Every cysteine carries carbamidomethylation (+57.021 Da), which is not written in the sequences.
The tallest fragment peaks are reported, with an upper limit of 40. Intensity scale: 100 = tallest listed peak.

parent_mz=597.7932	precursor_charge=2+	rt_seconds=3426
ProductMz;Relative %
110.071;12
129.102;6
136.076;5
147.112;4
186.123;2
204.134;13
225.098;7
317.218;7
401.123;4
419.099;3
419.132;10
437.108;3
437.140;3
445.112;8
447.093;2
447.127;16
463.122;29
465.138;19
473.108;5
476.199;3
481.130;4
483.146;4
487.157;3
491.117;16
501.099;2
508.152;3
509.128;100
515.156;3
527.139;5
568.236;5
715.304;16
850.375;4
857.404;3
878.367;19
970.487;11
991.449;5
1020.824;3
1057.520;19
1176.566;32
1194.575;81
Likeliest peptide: HSLDDFYIGK (high, 99%)
Theoretical neutral mass: 1193.5717 Da; Precursor error: +0.1 ppm; Intensity explained: 44%; Bond coverage: 8 of 9; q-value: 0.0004; Protein match: Rho-related BTB domain-containing protein 3 (RHOBTB3, O94955); Position in protein: 176-185; Measured neutral mass: 1193.572 Da
Matched peaks:
immonium H: 110.071
y1-H2O: 129.102
immonium Y: 136.076
y1: 147.112
y2-H2O: 186.123
y2: 204.134
b2: 225.098
y3: 317.218
b5: 568.236
b6: 715.304
a7: 850.375
y7: 857.404
b7: 878.367
y8: 970.487
b8: 991.449
y9: 1057.520
precursor: 1194.575

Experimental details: Species sampled: Homo sapiens. The peptides were measured without protease digestion. The mass spectrometer was Orbitrap Fusion Lumos.